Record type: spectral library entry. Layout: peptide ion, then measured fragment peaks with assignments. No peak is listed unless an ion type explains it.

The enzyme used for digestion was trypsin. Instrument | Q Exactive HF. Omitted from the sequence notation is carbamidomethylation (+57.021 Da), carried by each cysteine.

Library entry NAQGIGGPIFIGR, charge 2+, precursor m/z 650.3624
158.091 (12.5) = a2
175.118 (7.3) = y1
186.086 (14.8) = b2
232.139 (14.6) = y2
297.117 (4.7) = b3-NH3
314.143 (17.2) = b3
345.221 (3.1) = y3
354.138 (3.1) = b4-NH3
371.165 (17.7) = b4
492.290 (10.2) = y4
702.427 (12.0) = y6
759.446 (18.3) = y7
816.467 (100.0) = y8
929.549 (14.7) = y9
986.572 (65.8) = y10
1097.607 (1.4) = y11-NH3
Assignment confidence: almost certain, 99%

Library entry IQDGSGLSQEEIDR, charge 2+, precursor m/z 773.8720
175.118 (29.1) = y1
225.123 (13.3) = b2-NH3
242.149 (38.8) = b2
661.309 (5.2) = y5
708.317 (15.7) = y13-H2O 2+
876.401 (52.9) = y7
989.485 (2.5) = y8
1046.502 (17.2) = y9
1133.540 (5.0) = y10
1190.557 (28.0) = y11
1305.584 (100.0) = y12
Assignment confidence: almost certain, 99%

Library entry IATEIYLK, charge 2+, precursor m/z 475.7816
147.112 (39.6) = y1
157.133 (75.9) = a2
185.127 (44.1) = b2
203.101 (6.1) = int TE-CO
231.096 (19.9) = int TE
249.158 (6.8) = int IY-CO
260.195 (20.3) = y2
277.154 (5.9) = int IY
344.179 (32.1) = int TEI
410.230 (3.1) = y7-H2O 2+
415.216 (14.4) = b4
423.258 (45.5) = y3
507.244 (7.7) = int TEIY
536.342 (21.3) = y4
665.384 (7.9) = y5
673.357 (11.6) = b6-H2O
766.430 (100.0) = y6
819.453 (29.4) = y7-H2O
837.468 (71.7) = y7
Assignment confidence: almost certain, 99%